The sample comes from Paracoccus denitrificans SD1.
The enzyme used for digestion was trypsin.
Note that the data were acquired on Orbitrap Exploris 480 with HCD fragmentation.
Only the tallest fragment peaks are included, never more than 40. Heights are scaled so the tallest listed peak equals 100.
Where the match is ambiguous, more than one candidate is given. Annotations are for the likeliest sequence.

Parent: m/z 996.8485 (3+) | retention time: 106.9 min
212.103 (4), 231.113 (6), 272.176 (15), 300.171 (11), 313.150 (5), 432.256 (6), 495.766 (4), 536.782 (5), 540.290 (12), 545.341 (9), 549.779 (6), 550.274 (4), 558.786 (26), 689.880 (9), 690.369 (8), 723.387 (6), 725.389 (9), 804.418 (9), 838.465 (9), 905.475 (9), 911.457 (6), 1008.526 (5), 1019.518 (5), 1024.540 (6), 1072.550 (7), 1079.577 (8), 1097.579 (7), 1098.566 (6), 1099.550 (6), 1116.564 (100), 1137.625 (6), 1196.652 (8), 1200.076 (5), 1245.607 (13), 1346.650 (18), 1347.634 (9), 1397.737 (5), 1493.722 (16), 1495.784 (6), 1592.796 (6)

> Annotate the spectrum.
| m/z | ion |
|---|---|
| 432.256 | y4 |
| 545.341 | y5 |
| 804.418 | y8 |
| 905.475 | y9 |
| 1019.518 | y10 |
| 1116.564 | y11 |
| 558.786 | y11²⁺ |
| 1245.607 | y12 |
| 1346.650 | y13 |
| 1493.722 | y14 |
| 1592.796 | y15 |
| 300.171 | b2 |
| 725.389 | b7 |
| 911.457 | b9 |
| 1024.540 | b10 |
| 1137.625 | b11 |
| 1098.566 | y11-H2O |
| 1099.550 | y11-NH3 |
| 549.779 | y11-H2O²⁺ |
| 550.274 | y11-NH3²⁺ |
| 272.176 | a2 |
| 212.103 | internal PN |
| 313.150 | internal PNT |

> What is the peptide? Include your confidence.
WLPGLASGEILSTAVFTEPNTGSDLGSLR
ID confidence: 99%

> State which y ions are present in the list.
y4, y5, y8, y9, y10, y11, y12, y13, y14 and y15.

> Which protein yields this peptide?
Acyl-CoA dehydrogenase (Pden_2840, A1B5Y0), residues 272 to 300.

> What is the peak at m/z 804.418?
The ion y8 accounts for m/z 804.418: the last 8 residues (GSDLGSLR), charge 1+.

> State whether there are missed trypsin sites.
No missed cleavages.